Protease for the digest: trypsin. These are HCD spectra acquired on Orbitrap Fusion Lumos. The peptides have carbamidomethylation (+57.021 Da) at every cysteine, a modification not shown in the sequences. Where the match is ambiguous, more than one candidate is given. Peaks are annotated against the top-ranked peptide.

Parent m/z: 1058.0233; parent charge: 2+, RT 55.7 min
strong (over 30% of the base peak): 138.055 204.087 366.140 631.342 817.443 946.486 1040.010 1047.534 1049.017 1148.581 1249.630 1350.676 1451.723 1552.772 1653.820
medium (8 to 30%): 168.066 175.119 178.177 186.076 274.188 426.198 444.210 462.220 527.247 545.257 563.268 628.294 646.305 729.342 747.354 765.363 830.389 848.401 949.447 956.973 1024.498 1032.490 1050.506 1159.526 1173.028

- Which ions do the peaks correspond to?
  {"y1": 175.119, "y2": 274.188, "y5": 631.342, "y7": 817.443, "y8": 946.486, "y9": 1047.534, "y10": 1148.581, "y11": 1249.630, "y12": 1350.676, "y13": 1451.723, "y14": 1552.772, "y15": 1653.820, "y18++": 956.973, "b5": 462.220, "b6": 563.268, "b8": 765.363, "b5-H2O": 444.210, "b6-H2O": 545.257, "b7-H2O": 646.305, "b8-H2O": 747.354, "b9-H2O": 848.401, "b10-H2O": 949.447, "b11-H2O": 1050.506, "parent-H2O++": 1049.017}

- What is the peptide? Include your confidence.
  TTSTATTTTTTTESVEEVVR [confident]

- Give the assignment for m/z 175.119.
  The ion y1 accounts for m/z 175.119: the last residue (R), charge 1+.

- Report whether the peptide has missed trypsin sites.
  None were missed.